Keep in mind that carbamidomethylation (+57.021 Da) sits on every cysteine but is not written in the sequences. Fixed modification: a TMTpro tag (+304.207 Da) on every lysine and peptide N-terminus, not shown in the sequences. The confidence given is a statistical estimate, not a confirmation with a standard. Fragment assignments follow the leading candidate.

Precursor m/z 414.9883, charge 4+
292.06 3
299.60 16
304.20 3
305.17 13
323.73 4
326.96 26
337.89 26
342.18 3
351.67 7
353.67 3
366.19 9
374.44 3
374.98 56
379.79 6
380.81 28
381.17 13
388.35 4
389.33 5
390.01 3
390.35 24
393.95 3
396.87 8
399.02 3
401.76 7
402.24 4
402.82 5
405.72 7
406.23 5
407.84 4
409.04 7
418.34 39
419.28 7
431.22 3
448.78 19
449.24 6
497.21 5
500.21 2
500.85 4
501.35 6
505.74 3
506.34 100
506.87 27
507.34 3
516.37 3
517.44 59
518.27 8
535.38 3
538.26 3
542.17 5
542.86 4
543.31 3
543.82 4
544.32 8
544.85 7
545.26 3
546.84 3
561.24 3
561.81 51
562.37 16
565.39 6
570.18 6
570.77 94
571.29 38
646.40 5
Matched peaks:
- 565.39: y3
- 448.78: y6 2+
- 299.60: y6 3+
- 506.34: y7 2+
- 570.77: y8 2+
- 418.34: b1
- 517.44: b2
- 646.40: b3
- 390.35: a1
- 381.17: y8 3+ or b4 2+
- 419.28: b1 isotope
- 518.27: b2 isotope
Ranking:
#1 LVEDGHHGGK 98%
Molecular formula: C60[13C]14H119N17[15N]4O21
Precursor mass error: +0.0 ppm
Share of listed intensity explained: 45%
Source protein: K(+)-insensitive pyrophosphate-energized proton pump (hppA, A0A291QC56)
Position in protein: 689-698
Taxon: Streptomyces formicae

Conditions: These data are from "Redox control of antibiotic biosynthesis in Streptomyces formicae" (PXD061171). The sample material stems from Streptomyces formicae. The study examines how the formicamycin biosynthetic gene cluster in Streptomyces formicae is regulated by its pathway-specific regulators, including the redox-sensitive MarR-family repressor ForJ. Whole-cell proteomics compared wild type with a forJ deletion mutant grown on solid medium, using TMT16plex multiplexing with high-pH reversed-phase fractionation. Recorded for this sample: material: whole-cell biomass; medium: SFM agar; time: 5 days growth. Enzymatic digestion was performed using trypsin. Setup: Orbitrap Eclipse, CID. Low-resolution MS/MS; allow 0.5 m/z on fragment masses.